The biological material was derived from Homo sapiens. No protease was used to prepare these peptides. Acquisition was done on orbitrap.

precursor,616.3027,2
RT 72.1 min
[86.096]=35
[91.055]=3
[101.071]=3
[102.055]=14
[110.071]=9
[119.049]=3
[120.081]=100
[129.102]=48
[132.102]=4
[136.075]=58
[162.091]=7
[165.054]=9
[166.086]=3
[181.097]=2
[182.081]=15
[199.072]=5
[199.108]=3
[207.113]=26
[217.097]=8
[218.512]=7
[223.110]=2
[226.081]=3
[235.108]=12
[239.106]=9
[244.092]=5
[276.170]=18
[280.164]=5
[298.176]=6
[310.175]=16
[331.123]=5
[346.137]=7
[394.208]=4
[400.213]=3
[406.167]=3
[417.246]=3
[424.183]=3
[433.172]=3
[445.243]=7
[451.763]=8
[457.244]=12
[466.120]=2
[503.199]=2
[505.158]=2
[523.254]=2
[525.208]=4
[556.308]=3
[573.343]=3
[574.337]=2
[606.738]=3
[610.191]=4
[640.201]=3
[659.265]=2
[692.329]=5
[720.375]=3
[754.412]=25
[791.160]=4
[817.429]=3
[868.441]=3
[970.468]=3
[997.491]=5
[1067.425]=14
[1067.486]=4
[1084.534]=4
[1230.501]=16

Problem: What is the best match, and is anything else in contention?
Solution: FSENPTVFKY (99%)

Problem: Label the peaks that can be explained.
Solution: immonium E at 102.055 | immonium F at 120.081 | immonium Y at 136.075 | internal-PT-H2O at 181.097 | y1+ at 182.081 | internal-PT at 199.108 | a2+ at 207.113 | b2-H2O+ at 217.097 | internal-EN-H2O at 226.081 | b2+ at 235.108 | internal-EN at 244.092 | internal-FK at 276.170 | internal-PTV-H2O at 280.164 | internal-PTV at 298.176 | y2+ at 310.175 | internal-SEN at 331.123 | b3-H2O+ at 346.137 | internal-PTVF at 445.243 | y3+ at 457.244 | y4+ at 556.308 | b6-NH3+ at 659.265 | y6+ at 754.412 | y8+ at 997.491 | y9+ at 1084.534

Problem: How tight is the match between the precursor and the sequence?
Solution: Calculated m/z: 616.3033; error: -1.0 ppm.

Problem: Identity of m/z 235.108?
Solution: At m/z 235.108 the ion is b2+, which denotes the first 2 residues (FS), charge 1+.

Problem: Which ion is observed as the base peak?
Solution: At m/z 120.081: immonium F, corresponding to the immonium ion of phenylalanine.